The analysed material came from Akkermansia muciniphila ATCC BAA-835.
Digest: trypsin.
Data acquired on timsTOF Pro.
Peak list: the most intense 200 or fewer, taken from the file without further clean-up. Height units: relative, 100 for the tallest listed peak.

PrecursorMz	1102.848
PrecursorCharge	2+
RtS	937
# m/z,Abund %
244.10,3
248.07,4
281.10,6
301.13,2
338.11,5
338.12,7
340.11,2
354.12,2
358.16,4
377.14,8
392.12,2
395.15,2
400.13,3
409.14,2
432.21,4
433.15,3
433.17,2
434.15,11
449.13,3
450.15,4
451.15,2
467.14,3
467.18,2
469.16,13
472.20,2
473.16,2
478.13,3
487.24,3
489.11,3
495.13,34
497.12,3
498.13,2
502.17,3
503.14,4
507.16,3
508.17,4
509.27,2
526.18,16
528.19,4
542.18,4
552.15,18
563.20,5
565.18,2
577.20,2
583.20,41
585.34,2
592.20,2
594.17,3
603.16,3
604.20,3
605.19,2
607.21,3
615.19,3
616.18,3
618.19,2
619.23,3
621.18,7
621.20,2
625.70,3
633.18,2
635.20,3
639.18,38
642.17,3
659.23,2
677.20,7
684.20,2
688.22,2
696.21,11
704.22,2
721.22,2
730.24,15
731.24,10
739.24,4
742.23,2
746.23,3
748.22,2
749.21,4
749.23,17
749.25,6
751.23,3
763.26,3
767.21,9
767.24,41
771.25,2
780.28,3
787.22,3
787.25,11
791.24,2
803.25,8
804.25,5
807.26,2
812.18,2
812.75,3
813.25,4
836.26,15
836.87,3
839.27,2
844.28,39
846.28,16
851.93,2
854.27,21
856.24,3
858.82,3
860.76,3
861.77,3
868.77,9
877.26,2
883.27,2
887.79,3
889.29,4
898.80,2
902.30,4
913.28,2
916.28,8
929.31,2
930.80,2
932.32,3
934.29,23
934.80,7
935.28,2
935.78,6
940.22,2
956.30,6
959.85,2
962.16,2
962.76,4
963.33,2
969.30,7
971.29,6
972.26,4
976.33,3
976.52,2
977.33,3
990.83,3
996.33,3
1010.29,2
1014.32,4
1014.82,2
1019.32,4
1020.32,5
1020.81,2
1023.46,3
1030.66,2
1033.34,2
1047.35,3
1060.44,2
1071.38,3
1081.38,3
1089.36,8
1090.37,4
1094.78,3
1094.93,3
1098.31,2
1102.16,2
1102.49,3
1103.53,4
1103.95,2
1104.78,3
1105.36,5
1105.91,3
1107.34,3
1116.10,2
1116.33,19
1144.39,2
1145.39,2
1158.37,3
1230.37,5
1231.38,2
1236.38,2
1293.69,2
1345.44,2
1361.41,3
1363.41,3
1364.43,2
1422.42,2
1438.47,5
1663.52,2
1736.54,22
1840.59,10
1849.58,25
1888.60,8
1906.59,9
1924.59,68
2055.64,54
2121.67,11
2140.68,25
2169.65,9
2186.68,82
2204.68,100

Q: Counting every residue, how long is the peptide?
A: Its length is 23 residues.

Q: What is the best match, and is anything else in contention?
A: {"SC(cam)SC(cam)GSGASDM(ox)GGMGGM(ox)GGMGMM": "99%"}

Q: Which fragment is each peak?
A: b2 = 248.07 | y2 = 281.10 | y3 = 338.12 | int SC(cam)GS = 392.12 | y4-H2O = 451.15 | a4 = 467.14 | y4 = 469.16 | b4 = 495.13 | y5 = 526.18 | b5 = 552.15 | y6 = 583.20 | b6-H2O = 621.18 | b6 = 639.18 | b7 = 696.21 | y7 = 730.24 | y7 13C = 731.24 | b8-H2O = 749.23 | b8 = 767.24 | y9-CH4SO = 780.28 | b9-H2O = 836.26 | y9 = 844.28 | b9 = 854.27 | b10 = 969.30 | y12 = 1089.36 | y12 13C = 1090.37 | b11-H2O = 1098.31 | b11 = 1116.33 | b13 = 1230.37 | y13 = 1236.38 | b14 = 1361.41 | y15 = 1438.47 | b19 = 1736.54 | b20-H2O = 1849.58 | b21-H2O = 1906.59 | b21 = 1924.59 | b22 = 2055.64 | prec = 2204.68

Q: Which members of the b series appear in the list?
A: b2, b4, b5, b6, b7, b8, b9, b10, b11, b13, b14, b19, b21 and b22.